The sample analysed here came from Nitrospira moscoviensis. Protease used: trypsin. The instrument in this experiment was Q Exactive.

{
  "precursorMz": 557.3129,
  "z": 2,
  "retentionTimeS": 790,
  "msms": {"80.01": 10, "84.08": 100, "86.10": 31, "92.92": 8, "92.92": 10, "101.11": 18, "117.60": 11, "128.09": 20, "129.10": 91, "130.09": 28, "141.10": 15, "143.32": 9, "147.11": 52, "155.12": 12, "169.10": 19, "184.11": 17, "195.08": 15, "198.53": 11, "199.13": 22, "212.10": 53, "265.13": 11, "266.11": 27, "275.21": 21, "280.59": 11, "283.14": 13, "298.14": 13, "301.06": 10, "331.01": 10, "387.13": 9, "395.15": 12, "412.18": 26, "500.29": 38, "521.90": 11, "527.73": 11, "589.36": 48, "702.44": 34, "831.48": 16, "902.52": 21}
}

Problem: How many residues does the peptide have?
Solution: The peptide is 11 residues long.

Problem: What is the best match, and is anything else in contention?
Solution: {"NPAEIGSAVKK": 0.99}

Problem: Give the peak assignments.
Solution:
- immonium K-17, 84.08
- immonium L/I, 86.10
- immonium K, 101.11
- y1-18, 129.10
- y1-17, 130.09
- PA-28 internal, 141.10
- y1, 147.11
- PA internal, 169.10
- a2, 184.11
- b2-17, 195.08
- b2, 212.10
- b3-18, 265.13
- b3-17, 266.11
- y2, 275.21
- b3, 283.14
- PAE internal, 298.14
- b4-17, 395.15
- b4, 412.18
- y10^2+, 500.29
- y6, 589.36
- y7, 702.44
- y8, 831.48
- y9, 902.52

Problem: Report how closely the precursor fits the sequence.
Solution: The calculated m/z equals 557.3168; accordingly, the error equals -6.9 ppm.

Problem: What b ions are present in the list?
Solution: b2, b3 and b4.